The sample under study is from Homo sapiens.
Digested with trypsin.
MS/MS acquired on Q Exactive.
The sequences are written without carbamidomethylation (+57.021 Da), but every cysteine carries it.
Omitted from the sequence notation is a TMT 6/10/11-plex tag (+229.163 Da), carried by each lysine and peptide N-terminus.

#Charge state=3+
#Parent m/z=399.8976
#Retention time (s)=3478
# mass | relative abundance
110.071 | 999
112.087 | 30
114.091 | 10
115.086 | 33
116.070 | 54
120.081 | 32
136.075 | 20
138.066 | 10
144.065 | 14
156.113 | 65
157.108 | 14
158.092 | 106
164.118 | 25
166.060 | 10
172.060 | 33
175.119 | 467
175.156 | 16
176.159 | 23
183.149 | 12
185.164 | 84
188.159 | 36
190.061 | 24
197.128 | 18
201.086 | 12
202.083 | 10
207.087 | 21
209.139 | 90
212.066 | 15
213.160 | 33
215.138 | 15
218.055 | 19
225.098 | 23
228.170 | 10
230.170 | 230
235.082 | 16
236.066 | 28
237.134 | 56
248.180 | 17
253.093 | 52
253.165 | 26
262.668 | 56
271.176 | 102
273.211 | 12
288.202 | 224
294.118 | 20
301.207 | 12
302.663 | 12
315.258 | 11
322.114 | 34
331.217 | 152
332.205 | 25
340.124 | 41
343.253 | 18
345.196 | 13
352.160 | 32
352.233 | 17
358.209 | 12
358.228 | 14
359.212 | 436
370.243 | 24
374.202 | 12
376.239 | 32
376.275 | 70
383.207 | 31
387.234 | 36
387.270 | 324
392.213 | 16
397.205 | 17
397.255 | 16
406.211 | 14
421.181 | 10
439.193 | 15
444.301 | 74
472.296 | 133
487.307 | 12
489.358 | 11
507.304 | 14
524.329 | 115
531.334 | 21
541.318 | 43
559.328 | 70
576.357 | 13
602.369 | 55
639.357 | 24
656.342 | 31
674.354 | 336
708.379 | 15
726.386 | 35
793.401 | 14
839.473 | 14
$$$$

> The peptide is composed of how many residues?
Length: 8 residues.

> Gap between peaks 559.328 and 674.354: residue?
Gap of 115.026 observed, consistent with residue mass 115.027 for aspartate (D).

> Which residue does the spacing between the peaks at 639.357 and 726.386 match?
A gap of 87.029 fits serine (S), residue mass 87.032.

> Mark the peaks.
175.12: y1 +R | 288.20: y2 +L | 387.27: y3 +V | 524.33: y4 +H | 262.67: y4^2 | 639.36: y5 +D | 726.39: y6 +S | 839.47: y7 +I | 359.21: b1 +E | 472.30: b2 +I | 559.33: b3 +S | 674.35: b4 +D | 406.21: b5^2 +H | 157.11: y1-18 | 158.09: y1-17 | 271.18: y2-17 | 370.24: y3-17 | 507.30: y4-17 | 708.38: y6-18 | 541.32: b3-18 | 656.34: b4-18 | 793.40: b5-18 | 397.21: b5-18^2 | 331.22: a1 | 444.30: a2 | 531.33: a3 | 185.16: int. VL-28 | 209.14: int. HV-28 | 213.16: int. VL | 225.10: int. DH-28 | 237.13: int. HV | 253.09: int. DH | 322.11: int. SDH-18 | 340.12: int. SDH | 352.16: int. DHV | 439.19: int. SDHV | 110.07: imm H | 112.09: imm R-17 | 230.17: cleaved tag

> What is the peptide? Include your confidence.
{"EISDHVLR": 0.99}

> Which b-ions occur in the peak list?
b1, b2, b3, b4 and b5.

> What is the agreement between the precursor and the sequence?
m/z (calc) = 399.8978; error = -0.5 ppm.

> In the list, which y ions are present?
y1, y2, y3, y4, y5, y6 and y7.

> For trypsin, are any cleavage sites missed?
None.